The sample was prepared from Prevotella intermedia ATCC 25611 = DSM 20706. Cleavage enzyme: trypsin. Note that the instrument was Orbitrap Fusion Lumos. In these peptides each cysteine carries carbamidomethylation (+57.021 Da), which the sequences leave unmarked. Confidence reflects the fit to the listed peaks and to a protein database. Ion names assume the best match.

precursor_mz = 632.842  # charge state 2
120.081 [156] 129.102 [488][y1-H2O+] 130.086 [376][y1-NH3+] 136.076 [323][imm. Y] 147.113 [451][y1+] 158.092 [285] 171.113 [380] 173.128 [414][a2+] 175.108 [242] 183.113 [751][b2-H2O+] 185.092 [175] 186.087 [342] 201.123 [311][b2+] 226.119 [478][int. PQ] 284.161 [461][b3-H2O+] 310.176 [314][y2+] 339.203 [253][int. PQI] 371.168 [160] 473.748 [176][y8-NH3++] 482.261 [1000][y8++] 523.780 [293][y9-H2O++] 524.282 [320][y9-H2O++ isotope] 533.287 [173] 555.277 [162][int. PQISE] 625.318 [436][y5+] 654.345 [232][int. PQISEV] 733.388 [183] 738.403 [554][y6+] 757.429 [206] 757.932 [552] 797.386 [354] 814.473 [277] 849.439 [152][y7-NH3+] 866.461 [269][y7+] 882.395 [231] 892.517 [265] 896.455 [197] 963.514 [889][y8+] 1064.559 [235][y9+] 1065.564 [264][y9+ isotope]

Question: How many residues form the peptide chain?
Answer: Residues: 11.

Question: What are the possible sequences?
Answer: VTTPQISEVYK
ID confidence: 99%

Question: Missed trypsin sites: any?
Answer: Count: 0.

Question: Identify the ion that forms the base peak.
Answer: mz=482.261; ion=y8++; description=the last 8 residues (PQISEVYK), charge 2+